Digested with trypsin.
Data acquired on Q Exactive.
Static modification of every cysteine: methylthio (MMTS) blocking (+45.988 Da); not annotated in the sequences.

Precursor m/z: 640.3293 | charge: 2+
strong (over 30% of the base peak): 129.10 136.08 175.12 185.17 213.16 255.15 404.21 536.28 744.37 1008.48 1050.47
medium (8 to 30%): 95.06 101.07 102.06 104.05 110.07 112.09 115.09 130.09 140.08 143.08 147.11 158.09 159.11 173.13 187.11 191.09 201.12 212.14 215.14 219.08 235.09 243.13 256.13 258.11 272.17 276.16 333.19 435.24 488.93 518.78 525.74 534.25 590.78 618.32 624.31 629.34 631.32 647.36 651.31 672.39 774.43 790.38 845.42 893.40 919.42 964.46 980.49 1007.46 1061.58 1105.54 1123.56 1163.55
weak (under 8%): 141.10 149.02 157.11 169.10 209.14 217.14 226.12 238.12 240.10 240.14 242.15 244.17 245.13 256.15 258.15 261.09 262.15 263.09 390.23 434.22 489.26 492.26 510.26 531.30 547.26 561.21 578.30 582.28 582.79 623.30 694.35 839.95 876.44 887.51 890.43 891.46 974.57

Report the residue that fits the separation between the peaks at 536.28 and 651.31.
The step is 115.03; aspartate (D) has residue mass 115.03 and matches it.

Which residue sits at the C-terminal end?
It is arginine (R).

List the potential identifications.
VIMERDTYPR [very strong, 99%]

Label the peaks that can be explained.
- imm E, 102.06
- imm M, 104.05
- imm R-NH3, 112.09
- imm Y, 136.08
- y1-H2O+, 157.11
- y1-NH3+, 158.09
- y1+, 175.12
- a2+, 185.17
- b2+, 213.16
- internal-IM-CO, 217.14
- internal-IM, 245.13
- y2-NH3+, 255.15
- internal-ME, 261.09
- y2+, 272.17
- y6++, 404.21
- y3+, 435.24
- y8-NH3++, 525.74
- y8++, 534.25
- y4+, 536.28
- y9-NH3++, 582.28
- b5+, 629.34
- precursor-H2O++, 631.32
- y5+, 651.31
- b6+, 744.37
- y6-NH3+, 790.38
- b7+, 845.42
- y7-NH3+, 919.42
- a8+, 980.49
- b8+, 1008.48
- y8-NH3+, 1050.47
- b9+, 1105.54
- y9-NH3+, 1163.55